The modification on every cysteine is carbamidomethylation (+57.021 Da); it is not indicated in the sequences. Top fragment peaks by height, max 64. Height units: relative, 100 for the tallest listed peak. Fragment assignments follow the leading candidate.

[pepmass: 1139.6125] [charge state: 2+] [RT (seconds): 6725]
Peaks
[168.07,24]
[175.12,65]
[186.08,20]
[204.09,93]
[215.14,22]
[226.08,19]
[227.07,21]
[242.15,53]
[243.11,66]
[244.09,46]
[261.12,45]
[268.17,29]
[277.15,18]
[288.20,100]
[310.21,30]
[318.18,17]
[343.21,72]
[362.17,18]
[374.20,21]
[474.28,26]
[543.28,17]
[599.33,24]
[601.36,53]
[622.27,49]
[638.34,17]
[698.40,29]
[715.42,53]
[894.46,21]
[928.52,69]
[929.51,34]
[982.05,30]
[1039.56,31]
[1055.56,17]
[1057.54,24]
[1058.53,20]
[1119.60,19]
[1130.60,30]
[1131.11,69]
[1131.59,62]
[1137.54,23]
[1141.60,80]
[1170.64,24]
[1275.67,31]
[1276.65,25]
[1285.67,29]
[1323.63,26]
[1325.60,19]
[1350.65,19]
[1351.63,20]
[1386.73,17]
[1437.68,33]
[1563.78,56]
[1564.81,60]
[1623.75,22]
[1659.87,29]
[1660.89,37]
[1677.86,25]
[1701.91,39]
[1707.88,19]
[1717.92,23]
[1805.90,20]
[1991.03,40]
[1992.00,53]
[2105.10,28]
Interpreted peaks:
175.12 → y1
288.20 → y2
601.36 → y5
1563.78 → y15
318.18 → b3
474.28 → b4
715.42 → b7
1677.86 → b17
1991.03 → b20
894.46 → y18-NH3 2+
599.33 → b6-NH3
698.40 → b7-NH3
1659.87 → b17-H2O
1130.60 → parent-H2O 2+
1131.11 → parent-NH3 2+
242.15 → internal AAV
268.17 → internal AVP
1660.89 → b17-H2O M+1
Peptide call: GLFRAAVPSGASTGIYEALELR
Probability correct: 0.90
Modified residues: none; Elemental formula: C102H164N28O31; Monoisotopic mass: 2277.2117 Da; Intensity explained: 33%; Bond coverage: 6 of 21; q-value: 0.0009; Observed mass: 2277.210 Da; Stretches of unproven order: G1-F3, A5-V7, P8-E17, A18-E20

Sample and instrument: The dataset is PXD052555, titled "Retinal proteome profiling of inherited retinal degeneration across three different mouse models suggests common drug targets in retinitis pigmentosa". The material is from Mus musculus. The sample: material: retina; genotype: wild type; health: healthy; time: postnatal day 38; setting: dark rearing to postnatal day 28, then cyclic light rearing for 9 days; sex: female. Proteins were cut into peptides with trypsin. Tandem mass spectra were obtained on Q Exactive by means of HCD fragmentation.